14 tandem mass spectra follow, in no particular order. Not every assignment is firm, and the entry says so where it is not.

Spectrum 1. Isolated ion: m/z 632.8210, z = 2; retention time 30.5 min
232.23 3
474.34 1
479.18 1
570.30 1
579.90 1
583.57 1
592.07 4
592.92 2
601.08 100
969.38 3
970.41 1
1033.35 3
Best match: no peptide assigned

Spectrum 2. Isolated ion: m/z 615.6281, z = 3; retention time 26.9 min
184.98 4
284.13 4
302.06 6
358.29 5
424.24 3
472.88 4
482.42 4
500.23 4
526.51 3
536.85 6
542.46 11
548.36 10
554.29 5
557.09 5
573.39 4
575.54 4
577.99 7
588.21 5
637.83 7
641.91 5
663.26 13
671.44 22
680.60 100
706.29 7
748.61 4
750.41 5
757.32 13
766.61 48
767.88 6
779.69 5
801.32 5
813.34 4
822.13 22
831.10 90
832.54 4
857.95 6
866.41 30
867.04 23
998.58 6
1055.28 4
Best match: IAED[Carbamidomethyl]PSRDGPSPTSGSSK, 65%; alternatively IAE[Carbamidomethyl]DPSRDGPSPTSGSSK, 5%
Fragment assignments for the first candidate:
663.26 y(7)
750.41 y(8)
424.24 y(9)^2
680.60 y(14)^2
766.61 y(15)^2
831.10 y(16)^2
866.41 y(17)^2
184.98 b(2)
998.58 b(9)
671.44 y(14)-H2O^2
757.32 y(15)-H2O^2
822.13 y(16)-H2O^2
548.36 b(10)^2 or y(6)-H2O

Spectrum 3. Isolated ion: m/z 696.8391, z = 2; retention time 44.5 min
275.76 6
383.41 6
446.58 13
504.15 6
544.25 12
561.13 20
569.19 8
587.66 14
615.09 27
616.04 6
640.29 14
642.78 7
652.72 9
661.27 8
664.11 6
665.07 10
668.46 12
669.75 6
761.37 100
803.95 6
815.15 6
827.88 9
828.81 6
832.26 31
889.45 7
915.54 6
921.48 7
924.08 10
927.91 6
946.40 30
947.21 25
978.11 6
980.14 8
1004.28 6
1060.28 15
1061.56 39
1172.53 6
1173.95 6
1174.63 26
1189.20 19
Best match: AFLDNAAE[Carbamidomethyl]DLEK, 60%; alternatively AFLDNAAEDLE[Carbamidomethyl]K, 10%
Fragment assignments for the first candidate:
504.15 y(4)
761.37 y(6)
832.26 y(7)
946.40 y(8)
1061.56 y(9)
1174.63 y(10)
587.66 y(10)^2
661.27 y(11)^2
561.13 b(5)
889.45 b(8)
1004.28 b(9)
544.25 b(5)-NH3

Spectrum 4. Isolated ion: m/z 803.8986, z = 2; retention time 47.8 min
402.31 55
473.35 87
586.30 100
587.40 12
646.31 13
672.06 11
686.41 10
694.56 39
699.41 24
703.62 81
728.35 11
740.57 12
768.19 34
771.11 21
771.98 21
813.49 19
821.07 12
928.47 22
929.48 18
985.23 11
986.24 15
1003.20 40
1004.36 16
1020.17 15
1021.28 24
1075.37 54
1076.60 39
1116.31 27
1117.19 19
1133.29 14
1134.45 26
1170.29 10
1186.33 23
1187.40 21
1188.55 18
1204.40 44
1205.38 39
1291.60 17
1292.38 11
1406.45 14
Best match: SLN[Deamidated]SEM[Oxidation]DNILANLR, 95%
Elemental formula: C65H111N19O26S
Calculated mass: 1605.7668 Da
Bonds covered: 10 of 13
Residues the ladder does not order: S1-L2, N12-R14
Fragment assignments:
402.31 y(3)
473.35 y(4)
586.30 y(5)
699.41 y(6)
813.49 y(7)
928.47 y(8)
1075.37 y(9)
1204.40 y(10)
1291.60 y(11)
646.31 y(11)^2
1406.45 y(12)
703.62 y(12)^2
1021.28 b(9)
1134.45 b(10)
1116.31 b(10)-H2O
587.40 y(5) 13C
1117.19 b(10)-H2O 13C
1205.38 y(10) 13C

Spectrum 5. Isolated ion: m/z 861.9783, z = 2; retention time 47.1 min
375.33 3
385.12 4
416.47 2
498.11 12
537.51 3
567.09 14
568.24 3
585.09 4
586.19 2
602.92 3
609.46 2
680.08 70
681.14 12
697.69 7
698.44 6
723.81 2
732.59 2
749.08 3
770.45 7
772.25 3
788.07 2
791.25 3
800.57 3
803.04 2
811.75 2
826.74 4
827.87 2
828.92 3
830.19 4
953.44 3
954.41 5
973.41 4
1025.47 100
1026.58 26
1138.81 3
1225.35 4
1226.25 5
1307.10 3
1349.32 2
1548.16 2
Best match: [Carbamidomethyl]-VLDISIPASPEQIQR, 35%
Fragment assignments:
770.45 y(6)
1025.47 y(9)
385.12 b(3)
498.11 b(4)
585.09 b(5)
953.44 b(9)
567.09 b(5)-H2O
680.08 b(6)-H2O
568.24 b(5)-H2O 13C
681.14 b(6)-H2O 13C
1026.58 y(9) 13C

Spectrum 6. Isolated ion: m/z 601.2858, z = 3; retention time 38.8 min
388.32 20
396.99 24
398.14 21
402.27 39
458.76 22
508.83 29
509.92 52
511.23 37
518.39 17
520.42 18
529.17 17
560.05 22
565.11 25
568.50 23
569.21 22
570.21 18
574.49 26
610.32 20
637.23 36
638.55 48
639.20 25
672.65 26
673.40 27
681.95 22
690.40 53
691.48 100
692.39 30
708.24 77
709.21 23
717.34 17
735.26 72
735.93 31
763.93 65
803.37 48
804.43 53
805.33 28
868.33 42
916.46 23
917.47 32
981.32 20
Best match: [Carbamidomethyl]-QFSYTHIC[Carbamidomethyl]AGASAFGK, 70%
Fragment assignments:
637.23 y(7)
708.24 y(8)
868.33 y(9)
981.32 y(10)
560.05 y(11)^2
610.32 y(12)^2
735.26 y(14)^2
565.11 b(4)-H2O
681.95 b(12)-H2O^2
717.34 b(13)-H2O^2
709.21 y(8) 13C

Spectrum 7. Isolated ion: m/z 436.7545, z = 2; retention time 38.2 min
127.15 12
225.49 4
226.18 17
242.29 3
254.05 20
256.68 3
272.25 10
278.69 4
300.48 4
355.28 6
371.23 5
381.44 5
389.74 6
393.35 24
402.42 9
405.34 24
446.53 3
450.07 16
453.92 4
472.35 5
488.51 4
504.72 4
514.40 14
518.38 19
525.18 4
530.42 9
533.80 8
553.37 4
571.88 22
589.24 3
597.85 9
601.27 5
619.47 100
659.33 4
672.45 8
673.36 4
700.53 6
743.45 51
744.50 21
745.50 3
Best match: KIFQ[Deamidated]AHK, 55%; alternatively KAKSGEPR, 15%
Fragment assignments for the first candidate:
355.28 y(3)
242.29 b(2)
518.38 b(4)
589.24 b(5)
371.23 b(3)-H2O

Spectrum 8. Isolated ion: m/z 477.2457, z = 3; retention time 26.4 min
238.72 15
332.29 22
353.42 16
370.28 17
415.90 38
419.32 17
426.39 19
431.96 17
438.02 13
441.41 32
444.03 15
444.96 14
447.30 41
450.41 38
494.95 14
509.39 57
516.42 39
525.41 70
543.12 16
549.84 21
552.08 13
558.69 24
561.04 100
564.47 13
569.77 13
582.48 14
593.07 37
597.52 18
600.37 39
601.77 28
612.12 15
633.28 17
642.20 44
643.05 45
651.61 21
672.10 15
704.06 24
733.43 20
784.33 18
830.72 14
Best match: [Carbamidomethyl]-RDLTGPSHAGAYK, 65%; alternatively RD[Carbamidomethyl]LTGPSHAGAYK, 10%
Fragment assignments for the first candidate:
509.39 y(5)
733.43 y(7)
415.90 y(8)^2
494.95 y(10)^2
600.37 b(5)
784.33 b(7)
525.41 b(10)^2
561.04 b(11)^2
642.20 b(12)^2
516.42 b(10)-H2O^2

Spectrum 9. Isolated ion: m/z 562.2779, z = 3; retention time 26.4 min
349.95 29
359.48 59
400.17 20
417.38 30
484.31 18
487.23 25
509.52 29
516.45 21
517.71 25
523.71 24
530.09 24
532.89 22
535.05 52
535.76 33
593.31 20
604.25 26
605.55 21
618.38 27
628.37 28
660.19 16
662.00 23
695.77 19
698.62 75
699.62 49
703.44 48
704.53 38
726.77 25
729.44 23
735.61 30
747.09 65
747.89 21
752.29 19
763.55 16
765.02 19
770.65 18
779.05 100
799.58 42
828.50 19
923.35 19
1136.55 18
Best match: KSM[Oxidation]SVYC[Propionamide]TPNKPSR, 70%
Fragment assignments:
359.48 y(3)
698.62 y(6)
349.95 y(6)^2
799.58 y(7)
400.17 y(7)^2
1136.55 y(9)
618.38 y(10)^2
662.00 y(11)^2
735.61 y(12)^2
779.05 y(13)^2
703.44 b(12)-H2O^2
747.09 b(13)-H2O^2
487.23 y(4) or y(8)^2

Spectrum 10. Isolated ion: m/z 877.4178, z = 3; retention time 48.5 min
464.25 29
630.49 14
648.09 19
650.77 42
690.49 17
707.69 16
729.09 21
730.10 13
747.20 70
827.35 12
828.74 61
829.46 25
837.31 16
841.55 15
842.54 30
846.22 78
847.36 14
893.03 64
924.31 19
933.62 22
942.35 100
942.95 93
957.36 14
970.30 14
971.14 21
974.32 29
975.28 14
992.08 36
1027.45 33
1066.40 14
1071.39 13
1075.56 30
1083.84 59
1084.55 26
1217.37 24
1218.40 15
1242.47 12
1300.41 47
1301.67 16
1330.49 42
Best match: EEQNFVVQNEINN[Deamidated]M[Oxidation]SFLITDTK, 60%; alternatively EEQNFVVQNEIN[Deamidated]NM[Oxidation]SFLITDTK, 35%
Fragment assignments for the first candidate:
837.31 y(7)
924.31 y(8)
1071.39 y(9)
1300.41 y(11)
650.77 y(11)^2
707.69 y(12)^2
828.74 y(14)^2
893.03 y(15)^2
942.35 y(16)^2
992.08 y(17)^2
648.09 b(5)
747.20 b(6)
846.22 b(7)
974.32 b(8)
1217.37 b(10)
1330.49 b(11)
971.14 b(16)^2
1027.45 b(17)^2
1083.84 b(18)^2
729.09 b(6)-H2O
957.36 b(8)-NH3
730.10 b(6)-H2O 13C
847.36 b(7) 13C
975.28 b(8) 13C
1218.40 b(10) 13C

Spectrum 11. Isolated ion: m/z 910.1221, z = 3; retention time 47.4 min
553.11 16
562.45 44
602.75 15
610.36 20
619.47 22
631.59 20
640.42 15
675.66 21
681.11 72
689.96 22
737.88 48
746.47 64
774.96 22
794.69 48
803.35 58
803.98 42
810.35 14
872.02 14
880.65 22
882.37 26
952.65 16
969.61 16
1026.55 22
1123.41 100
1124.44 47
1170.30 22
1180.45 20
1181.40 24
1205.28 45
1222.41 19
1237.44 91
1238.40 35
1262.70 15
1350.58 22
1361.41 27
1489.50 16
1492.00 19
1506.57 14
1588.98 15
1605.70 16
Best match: [Carbamidomethyl]-QRPGQGLEWIGVINPGSGGTNYNEK, 40%; alternatively QRPGQGLE[Carbamidomethyl]WIGVINPGSGGTNYNEK, 10%
Fragment assignments for the first candidate:
553.11 y(4)
882.37 y(8)
969.61 y(9)
1026.55 y(10)
1123.41 y(11)
562.45 y(11)^2
1237.44 y(12)
619.47 y(12)^2
1350.58 y(13)
675.66 y(13)^2
1506.57 y(15)
810.35 y(16)^2
1222.41 b(10)
640.42 b(11)^2
689.96 b(12)^2
1492.00 b(13)
746.47 b(13)^2
1605.70 b(14)
803.35 b(14)^2
880.65 b(16)^2
952.65 b(18)^2
1170.30 b(22)^2
610.36 y(12)-H2O^2
681.11 b(6) or b(12)-H2O^2
1124.44 y(11) 13C
1238.40 y(12) 13C

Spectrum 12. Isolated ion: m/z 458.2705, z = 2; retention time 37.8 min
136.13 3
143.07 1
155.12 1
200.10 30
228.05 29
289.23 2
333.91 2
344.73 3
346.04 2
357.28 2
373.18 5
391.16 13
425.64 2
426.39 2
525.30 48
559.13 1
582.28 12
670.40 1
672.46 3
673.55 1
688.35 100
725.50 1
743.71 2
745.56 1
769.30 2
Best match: [Carbamidomethyl]-GLYPAPLK, 55%
Fragment assignments:
357.28 y(3)
525.30 y(5)
688.35 y(6)
344.73 y(6)^2
228.05 b(2)
391.16 b(3)
373.18 b(3)-H2O
200.10 a(2)
136.13 Y immonium

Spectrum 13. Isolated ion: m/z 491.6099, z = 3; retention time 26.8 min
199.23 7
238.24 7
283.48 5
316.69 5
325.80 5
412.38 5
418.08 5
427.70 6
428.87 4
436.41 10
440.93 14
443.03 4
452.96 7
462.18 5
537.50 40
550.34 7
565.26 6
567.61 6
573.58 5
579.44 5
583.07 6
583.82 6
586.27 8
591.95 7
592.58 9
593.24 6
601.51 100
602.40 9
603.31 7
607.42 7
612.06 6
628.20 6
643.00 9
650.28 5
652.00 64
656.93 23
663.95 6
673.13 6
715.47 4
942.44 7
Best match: [Carbamidomethyl]-LTKSDRPELTGAK, 80%
Fragment assignments:
715.47 y(7)
436.41 y(8)^2
537.50 y(10)^2
601.51 y(11)^2
652.00 y(12)^2
663.95 b(12)^2
592.58 y(11)-H2O^2
643.00 y(12)-H2O^2

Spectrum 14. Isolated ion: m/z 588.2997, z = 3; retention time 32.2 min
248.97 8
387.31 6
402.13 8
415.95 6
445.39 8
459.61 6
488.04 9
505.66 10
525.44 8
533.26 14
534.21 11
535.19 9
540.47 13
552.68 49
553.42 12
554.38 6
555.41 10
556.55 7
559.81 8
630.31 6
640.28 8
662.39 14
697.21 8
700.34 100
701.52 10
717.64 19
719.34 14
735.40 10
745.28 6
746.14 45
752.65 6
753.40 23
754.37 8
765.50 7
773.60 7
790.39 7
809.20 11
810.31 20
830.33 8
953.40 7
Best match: [Carbamidomethyl]-SGKGFYIYQEGSKNK, 50%; alternatively SGKGFYIYQE[Carbamidomethyl]GSKNK, 15%
Fragment assignments for the first candidate:
533.26 y(5)
662.39 y(6)
790.39 y(7)
953.40 y(8)
459.61 y(11)^3
717.64 y(12)^2
540.47 y(14)^3
697.21 b(6)
810.31 b(7)
809.20 b(14)^2

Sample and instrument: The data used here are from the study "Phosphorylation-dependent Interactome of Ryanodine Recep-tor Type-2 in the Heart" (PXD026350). Derived from Mus musculus. Enzyme used for proteolysis: trypsin. Note that the data were acquired on LTQ Orbitrap Discovery with CID fragmentation. MS2 resolution: low (0.5 m/z tolerance).